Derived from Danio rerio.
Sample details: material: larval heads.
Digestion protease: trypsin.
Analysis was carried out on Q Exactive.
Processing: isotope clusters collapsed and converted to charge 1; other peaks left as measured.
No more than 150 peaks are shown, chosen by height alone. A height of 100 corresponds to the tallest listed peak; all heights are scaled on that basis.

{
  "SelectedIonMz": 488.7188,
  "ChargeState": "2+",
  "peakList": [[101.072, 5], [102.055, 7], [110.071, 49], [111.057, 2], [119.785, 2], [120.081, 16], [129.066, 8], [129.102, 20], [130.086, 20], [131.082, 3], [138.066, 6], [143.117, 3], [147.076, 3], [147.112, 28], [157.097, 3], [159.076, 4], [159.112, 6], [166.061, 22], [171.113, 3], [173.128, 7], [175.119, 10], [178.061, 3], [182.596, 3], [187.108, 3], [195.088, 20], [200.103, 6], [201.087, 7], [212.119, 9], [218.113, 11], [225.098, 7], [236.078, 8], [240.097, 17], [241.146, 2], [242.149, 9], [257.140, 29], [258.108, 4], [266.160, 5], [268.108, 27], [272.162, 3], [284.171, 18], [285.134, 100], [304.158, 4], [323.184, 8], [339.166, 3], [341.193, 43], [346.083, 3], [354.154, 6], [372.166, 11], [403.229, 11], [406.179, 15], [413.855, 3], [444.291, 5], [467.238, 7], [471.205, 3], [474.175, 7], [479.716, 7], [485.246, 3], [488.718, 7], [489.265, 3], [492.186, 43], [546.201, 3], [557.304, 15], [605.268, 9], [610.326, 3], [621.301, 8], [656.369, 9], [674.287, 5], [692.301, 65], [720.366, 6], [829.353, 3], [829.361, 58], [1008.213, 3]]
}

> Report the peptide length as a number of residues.
8 residues in total.

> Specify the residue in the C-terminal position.
Lysine [K].

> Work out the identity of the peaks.
imm(H) = 110.07 | imm(F) = 120.08 | y1-H2O = 129.10 | y1-NH3 = 130.09 | y1 = 147.11 | GH internal = 195.09 | HS internal = 225.10 | a2 = 257.14 | y2-H2O = 266.16 | y2 = 284.17 | b2 = 285.13 | y3-H2O = 323.18 | y3 = 341.19 | C(+47.98)GH internal = 346.08 | b3-H2O = 354.15 | b3 = 372.17 | y7-H2O++ = 406.18 | b4-H2O = 467.24 | y4-H2O = 474.18 | p-H2O++ = 479.72 | b4 = 485.25 | p++ = 488.72 | y4 = 492.19 | y5 = 605.27 | y6-H2O = 674.29 | y6 = 692.30 | y7 = 829.36

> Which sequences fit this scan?
FHSIC(+47.98)GHK
Probability correct: 0.90

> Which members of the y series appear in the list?
y1, y2, y3, y4, y5, y6 and y7.

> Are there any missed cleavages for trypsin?
No missed cleavages.